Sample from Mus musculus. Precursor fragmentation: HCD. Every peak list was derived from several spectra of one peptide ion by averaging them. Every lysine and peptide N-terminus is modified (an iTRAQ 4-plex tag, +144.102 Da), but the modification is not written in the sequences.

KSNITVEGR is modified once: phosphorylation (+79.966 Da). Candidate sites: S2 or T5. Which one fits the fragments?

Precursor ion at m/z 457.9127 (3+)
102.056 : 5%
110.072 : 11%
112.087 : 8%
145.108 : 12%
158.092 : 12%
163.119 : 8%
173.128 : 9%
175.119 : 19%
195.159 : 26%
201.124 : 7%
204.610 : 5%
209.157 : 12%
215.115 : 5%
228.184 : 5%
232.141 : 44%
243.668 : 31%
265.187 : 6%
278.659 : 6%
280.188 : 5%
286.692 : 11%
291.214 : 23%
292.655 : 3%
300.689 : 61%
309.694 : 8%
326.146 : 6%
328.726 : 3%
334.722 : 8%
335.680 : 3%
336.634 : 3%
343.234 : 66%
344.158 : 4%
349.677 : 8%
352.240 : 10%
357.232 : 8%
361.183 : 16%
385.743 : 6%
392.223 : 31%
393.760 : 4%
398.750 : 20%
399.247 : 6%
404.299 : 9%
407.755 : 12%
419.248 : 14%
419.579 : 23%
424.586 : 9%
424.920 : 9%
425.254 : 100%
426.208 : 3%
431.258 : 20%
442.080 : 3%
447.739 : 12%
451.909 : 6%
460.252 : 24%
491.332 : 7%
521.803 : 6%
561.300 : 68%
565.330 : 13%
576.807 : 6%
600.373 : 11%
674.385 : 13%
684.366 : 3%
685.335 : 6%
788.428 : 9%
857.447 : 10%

Modification at S2 explains y5 at 561.300, y6 at 674.385 and y7 at 788.428; modification at T5 does not. The modification is located at S2, i.e. KS[Phospho]NITVEGR.

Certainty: 99%
Ion assignments:
102.056	imm E
112.087	imm R-NH3
145.108	cleaved tag
158.092	y1-NH3
173.128	int. TV-CO
175.119	y1
201.124	int. TV
209.157	b1^2+
215.115	y2-NH3
232.141	y2
243.668	b2-H3PO4^2+
292.655	b2^2+
300.689	b3-H3PO4^2+
344.158	y3-NH3
349.677	b3^2+
357.232	b4-H3PO4^2+
361.183	y3
407.755	b5-H3PO4^2+
425.254	precursor-H3PO4^3+
447.739	b5-H2O^2+
451.909	precursor-H2O^3+
460.252	y4
561.300	y5
600.373	b3-H3PO4
674.385	y6
788.428	y7
857.447	y8-H3PO4